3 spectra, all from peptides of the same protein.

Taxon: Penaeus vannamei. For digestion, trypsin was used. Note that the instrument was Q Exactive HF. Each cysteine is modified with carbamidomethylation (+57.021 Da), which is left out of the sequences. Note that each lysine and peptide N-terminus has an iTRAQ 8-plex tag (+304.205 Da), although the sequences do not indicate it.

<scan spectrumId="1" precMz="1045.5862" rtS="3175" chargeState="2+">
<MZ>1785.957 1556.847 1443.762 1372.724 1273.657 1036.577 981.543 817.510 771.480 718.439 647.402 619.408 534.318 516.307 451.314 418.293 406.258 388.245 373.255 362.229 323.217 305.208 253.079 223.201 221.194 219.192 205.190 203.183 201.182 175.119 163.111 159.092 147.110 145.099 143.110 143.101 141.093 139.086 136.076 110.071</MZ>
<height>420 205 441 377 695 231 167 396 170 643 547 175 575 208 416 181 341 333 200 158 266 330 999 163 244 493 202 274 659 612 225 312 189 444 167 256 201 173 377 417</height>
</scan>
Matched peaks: y1 +R (175.119), y3 +VV (373.255), y12 (1273.657), y13 +V (1372.724), y14 +A (1443.762), y15 +L (1556.847), b1 +T (406.258), b2 +Q (534.318), b3 +L (647.402), b4 +A (718.439), b5 +V (817.510), b2-H2O (516.307), a3 (619.408), prec-H2O++ (1036.577)
Suggested sequence: TQLAVGGVCEAVVEVVR
Match confidence: 0.99

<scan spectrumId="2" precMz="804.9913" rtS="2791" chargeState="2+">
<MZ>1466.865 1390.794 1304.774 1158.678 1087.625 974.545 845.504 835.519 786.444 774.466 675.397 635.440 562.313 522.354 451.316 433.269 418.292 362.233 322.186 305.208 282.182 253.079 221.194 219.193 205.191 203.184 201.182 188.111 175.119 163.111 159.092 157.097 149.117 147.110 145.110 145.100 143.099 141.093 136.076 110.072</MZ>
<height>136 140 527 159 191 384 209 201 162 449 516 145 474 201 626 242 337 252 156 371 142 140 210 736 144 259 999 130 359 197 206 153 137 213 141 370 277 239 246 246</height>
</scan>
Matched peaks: y1 +K (451.316), y2 +A (522.354), y3 +L (635.440), y5 +AE (835.519), b1 +G (362.233), b2 +A (433.269), b3 +E (562.313), b4 +L (675.397), b5 +V (774.466), b6 +A (845.504), b7 +E (974.545), b8 +L (1087.625)
Suggested sequence: GAELVAELAK
Match confidence: 0.99

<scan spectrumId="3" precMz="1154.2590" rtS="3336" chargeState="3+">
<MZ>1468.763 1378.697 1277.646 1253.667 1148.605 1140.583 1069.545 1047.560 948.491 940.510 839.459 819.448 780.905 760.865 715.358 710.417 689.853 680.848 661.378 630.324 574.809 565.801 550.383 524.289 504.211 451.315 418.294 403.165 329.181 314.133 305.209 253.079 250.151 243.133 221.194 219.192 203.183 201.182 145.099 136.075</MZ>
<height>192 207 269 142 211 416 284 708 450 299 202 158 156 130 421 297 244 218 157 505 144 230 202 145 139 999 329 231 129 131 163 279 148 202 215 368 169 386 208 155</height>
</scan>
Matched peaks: y1 +K (451.315), y2 +V (550.383), y3 +C (710.417), y4 +E (839.459), y5 +T (940.510), y6 +E (1069.545), y7 +A (1140.583), y8 +L (1253.667), y10 +TN (1468.763), b1 +I (418.294), b3 +NE (661.378), b5 +SA (819.448), b6 +E (948.491), b7 +V (1047.560), b8 +T (1148.605), b9 +E (1277.646), b10 +T (1378.697), int. LE (243.133), int. TNL (329.181), int. CLE (403.165), int. ETCL (504.211)
Suggested sequence: INESAEVTETCLELVTNLAETECVK
Match confidence: 0.99

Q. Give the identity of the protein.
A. Rap1 GTPase-GDP dissociation stimulator 1-B (C7M84_016834, A0A3R7PAF4).

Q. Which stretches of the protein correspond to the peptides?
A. GAELVAELAK (71-80), INESAEVTETCLELVTNLAETECVK (238-262), TQLAVGGVCEAVVEVVR (263-279).

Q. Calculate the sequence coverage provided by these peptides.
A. Coverage: 52 of 609 residues, 9%.